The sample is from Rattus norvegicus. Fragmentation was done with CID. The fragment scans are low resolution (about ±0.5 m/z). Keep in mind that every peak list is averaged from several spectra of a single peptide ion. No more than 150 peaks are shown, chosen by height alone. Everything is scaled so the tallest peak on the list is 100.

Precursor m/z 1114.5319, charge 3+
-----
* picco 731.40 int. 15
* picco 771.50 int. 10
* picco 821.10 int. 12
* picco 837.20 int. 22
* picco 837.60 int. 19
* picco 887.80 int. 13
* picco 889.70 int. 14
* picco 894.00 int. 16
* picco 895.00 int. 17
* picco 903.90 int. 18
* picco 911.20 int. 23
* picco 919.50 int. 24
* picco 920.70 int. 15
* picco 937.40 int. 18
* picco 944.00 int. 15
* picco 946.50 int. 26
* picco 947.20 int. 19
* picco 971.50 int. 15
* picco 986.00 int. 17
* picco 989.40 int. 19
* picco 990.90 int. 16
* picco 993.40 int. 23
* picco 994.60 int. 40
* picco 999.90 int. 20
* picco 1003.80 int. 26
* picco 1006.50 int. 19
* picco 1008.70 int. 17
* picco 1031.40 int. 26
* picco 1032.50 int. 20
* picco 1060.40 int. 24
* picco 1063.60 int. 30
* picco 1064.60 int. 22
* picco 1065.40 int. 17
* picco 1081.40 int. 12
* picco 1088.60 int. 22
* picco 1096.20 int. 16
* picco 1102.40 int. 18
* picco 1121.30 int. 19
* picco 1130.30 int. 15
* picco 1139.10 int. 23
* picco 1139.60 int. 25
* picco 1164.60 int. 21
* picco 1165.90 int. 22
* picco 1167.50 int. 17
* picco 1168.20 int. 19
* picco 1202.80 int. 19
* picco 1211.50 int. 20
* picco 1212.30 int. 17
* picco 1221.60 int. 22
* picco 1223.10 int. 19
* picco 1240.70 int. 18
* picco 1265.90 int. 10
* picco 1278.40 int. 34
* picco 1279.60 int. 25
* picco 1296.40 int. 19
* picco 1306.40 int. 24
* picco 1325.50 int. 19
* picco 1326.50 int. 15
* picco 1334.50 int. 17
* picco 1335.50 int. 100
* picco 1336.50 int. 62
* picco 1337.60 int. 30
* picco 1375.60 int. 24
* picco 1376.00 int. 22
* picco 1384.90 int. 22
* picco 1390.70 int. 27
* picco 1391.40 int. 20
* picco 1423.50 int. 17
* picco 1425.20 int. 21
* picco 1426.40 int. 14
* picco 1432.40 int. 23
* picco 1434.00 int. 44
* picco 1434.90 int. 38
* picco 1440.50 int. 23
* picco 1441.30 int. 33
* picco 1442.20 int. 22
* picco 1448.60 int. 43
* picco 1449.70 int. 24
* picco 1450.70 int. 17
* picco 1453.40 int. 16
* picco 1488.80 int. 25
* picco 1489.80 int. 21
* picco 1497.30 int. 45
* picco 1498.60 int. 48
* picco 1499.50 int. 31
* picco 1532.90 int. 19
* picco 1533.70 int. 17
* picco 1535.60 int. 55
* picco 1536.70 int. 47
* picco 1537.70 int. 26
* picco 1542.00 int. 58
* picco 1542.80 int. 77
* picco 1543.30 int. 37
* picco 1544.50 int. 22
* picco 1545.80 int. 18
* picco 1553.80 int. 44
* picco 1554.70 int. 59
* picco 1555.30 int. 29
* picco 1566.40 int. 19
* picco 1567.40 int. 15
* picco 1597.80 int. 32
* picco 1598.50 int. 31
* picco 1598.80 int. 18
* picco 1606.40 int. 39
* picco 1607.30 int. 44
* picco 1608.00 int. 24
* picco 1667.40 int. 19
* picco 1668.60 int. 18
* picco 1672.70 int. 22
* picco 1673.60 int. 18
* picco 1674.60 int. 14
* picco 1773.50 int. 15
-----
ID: KESESCDCLQGFQLTHSLGGGTGSGMGTLLISK [very high, 99%]
Modifications: none; Formula: C139H229N39O50S3; Monoisotopic mass: 3340.5738 Da; Share of listed intensity explained: 35%; Cleavages seen: 19 of 32
Peak annotations: y15 = 1335.50, y31 2+ = 1542.80, y15 13C = 1336.50, b31 2+ = 1554.70, y17 = 1535.60, b30 2+ = 1498.60, y17 13C = 1536.70, y32 2+ = 1607.30, y16 = 1448.60, y14 = 1278.40, b29 2+ = 1441.30, b32 2+ = 1598.50, b18 2+ = 1003.80, y14 13C = 1279.60, y16 13C = 1449.70, y9 = 919.50, y18 = 1672.70, y13 or y25-H2O 2+ = 1221.60, b28 2+ = 1384.90, y12 = 1164.60, y10-NH3 = 989.40, b17 2+ = 947.20, y10 = 1006.50, b16 2+ = 903.90, y18 13C = 1673.60, b27 2+ = 1334.50, y7 = 731.40, y20 2+ = 944.00, y22 2+ = 1081.40